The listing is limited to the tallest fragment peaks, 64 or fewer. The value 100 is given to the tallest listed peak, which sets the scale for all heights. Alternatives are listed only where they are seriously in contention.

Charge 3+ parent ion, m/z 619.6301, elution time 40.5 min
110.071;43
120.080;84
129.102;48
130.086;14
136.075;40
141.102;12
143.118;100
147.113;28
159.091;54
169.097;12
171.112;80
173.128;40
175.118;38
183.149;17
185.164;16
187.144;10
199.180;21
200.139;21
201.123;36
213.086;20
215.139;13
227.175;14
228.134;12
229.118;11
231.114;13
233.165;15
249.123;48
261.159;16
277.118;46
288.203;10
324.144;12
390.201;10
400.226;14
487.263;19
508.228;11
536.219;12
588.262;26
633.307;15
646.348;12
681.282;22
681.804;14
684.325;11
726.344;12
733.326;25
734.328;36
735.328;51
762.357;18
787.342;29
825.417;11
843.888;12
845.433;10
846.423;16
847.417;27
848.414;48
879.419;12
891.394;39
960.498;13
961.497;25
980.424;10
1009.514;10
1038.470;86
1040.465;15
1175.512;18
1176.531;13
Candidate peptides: {"AVLPDWHFEEANC(cam)IR": 0.99}
Elemental formula: C83H121N23O24S | Calculated mass: 1855.8676 Da | Matched intensity: 40% | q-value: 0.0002 | Residues the ladder does not order: A1-V2, P4-W6, A11-C13
Annotated peaks: a2 (143.118) | y8 (1038.470) | Imm-F (120.080) | b2 (171.112) | Imm-W (159.091) | Imm-H (110.071) | y7 (891.394) | y1 (175.118) | y12²⁺ (787.342) | y9²⁺ (588.262) | y9 (1175.512) | y6 (762.357) | y5 (633.307) | PDWH internal (536.219) | y13²⁺ (843.888) | y2 (288.203)
Probably co-isolated: EFLLDMSPAGR, 2+, precursor 618.31. Ions: b2 (277.118) | b3 (390.201) | y4 (400.226) | y5 (487.263) | y7 (733.326)

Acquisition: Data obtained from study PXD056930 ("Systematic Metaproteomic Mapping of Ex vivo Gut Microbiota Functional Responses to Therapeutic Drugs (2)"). The study tests how 312 therapeutic compounds affect the metaproteomes of six ex vivo cultured human gut microbiota, looking at functional redundancy and antimicrobial resistance proteins. This deposit holds two label-free runs from the drug-screen plates. The proteins had been digested by trypsin. Acquired on Orbitrap Exploris 480 with HCD.